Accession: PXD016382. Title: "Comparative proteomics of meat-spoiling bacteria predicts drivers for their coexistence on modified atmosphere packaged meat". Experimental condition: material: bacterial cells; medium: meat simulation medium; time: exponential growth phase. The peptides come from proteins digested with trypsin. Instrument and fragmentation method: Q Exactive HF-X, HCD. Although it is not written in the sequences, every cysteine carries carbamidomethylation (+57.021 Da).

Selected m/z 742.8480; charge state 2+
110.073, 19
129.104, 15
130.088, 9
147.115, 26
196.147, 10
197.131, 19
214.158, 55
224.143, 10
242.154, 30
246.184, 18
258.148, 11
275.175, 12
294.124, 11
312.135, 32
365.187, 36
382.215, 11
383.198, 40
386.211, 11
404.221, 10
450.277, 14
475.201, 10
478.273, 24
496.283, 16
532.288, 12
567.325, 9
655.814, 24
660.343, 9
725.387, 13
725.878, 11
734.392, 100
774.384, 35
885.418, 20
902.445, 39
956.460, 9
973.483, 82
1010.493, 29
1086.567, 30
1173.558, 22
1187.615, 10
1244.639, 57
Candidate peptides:
* SSHYGYVNSEDVK	probable, 90%
Chemical formula: C64H93N17O24
Calculated mass: 1483.6579 Da
Share of listed intensity explained: 22%
Bonds covered: 5 of 12
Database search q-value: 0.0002
Source protein: Glutathione biosynthesis bifunctional protein GshAB (gshAB, A0AAW8R9R6)
Neutral mass: 1483.681 Da
Identified fragments: {"147.115": "y1", "246.184": "y2", "1010.493": "y9", "1173.558": "y10", "655.814": "y11++", "312.135": "b3", "475.201": "b4", "129.104": "y1-H2O", "130.088": "y1-NH3", "294.124": "b3-H2O", "110.073": "imm. H"}
Another precursor seems to contribute: QLGTLAQNQQEQK/2 at m/z 743.40, with b2 242.154, y2 275.175, y3 404.221, y5 660.343, y6 774.384, y7 902.445, y8 973.483, y9 1086.567, y10 1187.615, y11 1244.639